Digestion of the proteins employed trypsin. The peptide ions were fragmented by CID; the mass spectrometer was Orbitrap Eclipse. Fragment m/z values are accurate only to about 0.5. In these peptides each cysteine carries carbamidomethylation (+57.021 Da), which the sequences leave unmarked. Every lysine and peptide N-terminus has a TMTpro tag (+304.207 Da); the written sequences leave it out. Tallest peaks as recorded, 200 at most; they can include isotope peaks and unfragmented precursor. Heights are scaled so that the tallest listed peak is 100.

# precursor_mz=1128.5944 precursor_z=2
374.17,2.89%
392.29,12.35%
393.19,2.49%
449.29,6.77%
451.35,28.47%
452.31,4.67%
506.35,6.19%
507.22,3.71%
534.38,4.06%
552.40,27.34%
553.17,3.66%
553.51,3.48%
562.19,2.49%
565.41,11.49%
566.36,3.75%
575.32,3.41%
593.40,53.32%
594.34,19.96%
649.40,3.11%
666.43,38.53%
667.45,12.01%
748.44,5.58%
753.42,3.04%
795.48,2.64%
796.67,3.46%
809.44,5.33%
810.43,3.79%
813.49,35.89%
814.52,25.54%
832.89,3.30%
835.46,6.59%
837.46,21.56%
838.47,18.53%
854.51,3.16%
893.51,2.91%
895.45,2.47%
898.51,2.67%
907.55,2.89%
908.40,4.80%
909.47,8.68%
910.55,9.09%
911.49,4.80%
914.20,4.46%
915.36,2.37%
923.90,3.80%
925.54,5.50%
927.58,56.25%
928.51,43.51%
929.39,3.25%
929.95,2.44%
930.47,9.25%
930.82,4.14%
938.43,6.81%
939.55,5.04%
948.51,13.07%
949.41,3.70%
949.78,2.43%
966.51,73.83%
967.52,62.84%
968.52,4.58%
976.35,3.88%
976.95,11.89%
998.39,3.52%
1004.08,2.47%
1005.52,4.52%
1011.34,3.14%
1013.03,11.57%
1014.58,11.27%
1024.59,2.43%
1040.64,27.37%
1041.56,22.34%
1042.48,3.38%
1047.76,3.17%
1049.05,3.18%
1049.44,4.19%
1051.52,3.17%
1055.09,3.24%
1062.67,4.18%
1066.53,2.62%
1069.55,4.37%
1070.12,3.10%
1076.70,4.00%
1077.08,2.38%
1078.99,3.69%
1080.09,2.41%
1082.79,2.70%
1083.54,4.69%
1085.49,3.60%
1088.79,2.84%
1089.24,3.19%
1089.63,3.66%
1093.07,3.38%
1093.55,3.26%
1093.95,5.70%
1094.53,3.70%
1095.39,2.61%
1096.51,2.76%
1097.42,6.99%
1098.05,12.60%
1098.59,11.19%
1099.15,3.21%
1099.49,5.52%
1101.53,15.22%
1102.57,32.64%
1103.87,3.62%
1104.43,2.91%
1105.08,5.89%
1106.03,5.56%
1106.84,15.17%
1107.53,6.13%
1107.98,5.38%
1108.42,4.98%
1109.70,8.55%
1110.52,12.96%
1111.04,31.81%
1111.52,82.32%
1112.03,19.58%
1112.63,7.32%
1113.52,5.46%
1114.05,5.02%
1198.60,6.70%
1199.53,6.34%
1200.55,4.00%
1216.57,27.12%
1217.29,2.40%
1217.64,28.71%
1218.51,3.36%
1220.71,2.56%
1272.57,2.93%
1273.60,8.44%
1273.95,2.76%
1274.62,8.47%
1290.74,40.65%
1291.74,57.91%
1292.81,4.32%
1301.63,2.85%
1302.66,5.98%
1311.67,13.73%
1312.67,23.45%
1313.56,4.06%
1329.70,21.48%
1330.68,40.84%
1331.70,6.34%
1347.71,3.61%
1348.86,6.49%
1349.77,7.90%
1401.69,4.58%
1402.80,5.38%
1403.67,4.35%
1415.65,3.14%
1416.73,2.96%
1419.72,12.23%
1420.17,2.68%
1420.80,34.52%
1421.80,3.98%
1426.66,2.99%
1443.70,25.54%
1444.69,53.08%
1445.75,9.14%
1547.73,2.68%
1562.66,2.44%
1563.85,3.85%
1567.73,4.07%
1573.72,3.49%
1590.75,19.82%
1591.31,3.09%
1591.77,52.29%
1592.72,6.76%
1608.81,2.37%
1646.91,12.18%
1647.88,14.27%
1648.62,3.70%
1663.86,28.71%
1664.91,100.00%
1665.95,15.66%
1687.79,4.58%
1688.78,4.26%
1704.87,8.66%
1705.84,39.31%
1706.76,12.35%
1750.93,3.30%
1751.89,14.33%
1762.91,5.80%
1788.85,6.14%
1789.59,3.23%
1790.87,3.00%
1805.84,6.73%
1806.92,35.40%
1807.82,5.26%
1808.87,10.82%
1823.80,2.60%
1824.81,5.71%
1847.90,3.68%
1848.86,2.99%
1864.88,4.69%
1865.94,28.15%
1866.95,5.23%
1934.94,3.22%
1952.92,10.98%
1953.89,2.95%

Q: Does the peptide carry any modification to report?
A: The answer is no.

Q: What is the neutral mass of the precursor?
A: 2255.174 Da, i.e. (m/z − 1.00728) × 2.

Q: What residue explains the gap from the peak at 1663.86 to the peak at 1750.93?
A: The step is 87.07; serine (S) has residue mass 87.03 and matches it.

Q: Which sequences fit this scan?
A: SGGSPFEYSLNFNTK, very high

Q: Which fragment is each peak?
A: 451.35 is y(1) | 552.40 is y(2) | 666.43 is y(3) | 813.49 is y(4) | 927.58 is y(5) | 1040.64 is y(6) | 1290.74 is y(8) | 1419.72 is y(9) | 1663.86 is y(11) | 1750.93 is y(12) | 1864.88 is y(14) | 392.29 is b(1) | 449.29 is b(2) | 506.35 is b(3) | 593.40 is b(4) | 837.46 is b(6) | 966.51 is b(7) | 1216.57 is b(9) | 1329.70 is b(10) | 1443.70 is b(11) | 1590.75 is b(12) | 1704.87 is b(13) | 1805.84 is b(14) | 534.38 is y(2)-H2O | 649.40 is y(3)-NH3 | 795.48 is y(4)-H2O | 909.47 is y(5)-H2O | 910.55 is y(5)-NH3 | 1109.70 is y(7)-H2O | 1646.91 is y(11)-NH3 | 1790.87 is y(13)-NH3 | 1847.90 is y(14)-NH3 | 575.32 is b(4)-H2O | 948.51 is b(7)-H2O | 1111.52 is b(8)-H2O | 1198.60 is b(9)-H2O | 1311.67 is b(10)-H2O | 1426.66 is b(11)-NH3 | 1687.79 is b(13)-NH3 | 1788.85 is b(14)-NH3 | 565.41 is a(4) | 809.44 is a(6) | 393.19 is b(1) isotope | 452.31 is y(1) isotope | 594.34 is b(4) isotope | 667.45 is y(3) isotope | 911.49 is y(5)-NH3 isotope | 949.41 is b(7)-H2O isotope | 1041.56 is y(6) isotope | 1199.53 is b(9)-H2O isotope | 1647.88 is y(11)-NH3 isotope | 1688.78 is b(13)-NH3 isotope | 1848.86 is y(14)-NH3 isotope

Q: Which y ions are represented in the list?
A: y1, y2, y3, y4, y5, y6, y8, y9, y11, y12 and y14.

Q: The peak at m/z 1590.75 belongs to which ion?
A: The peak at m/z 1590.75 belongs to b(12), i.e. the first 12 residues (SGGSPFEYSLNF), charge 1+.

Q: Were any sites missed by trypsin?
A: No missed sites.

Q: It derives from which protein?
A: Oligopeptide ABC transporter, periplasmic oligopeptide-binding protein OppA (KY5_0067, A0A291Q0Q4), residues 301 to 315.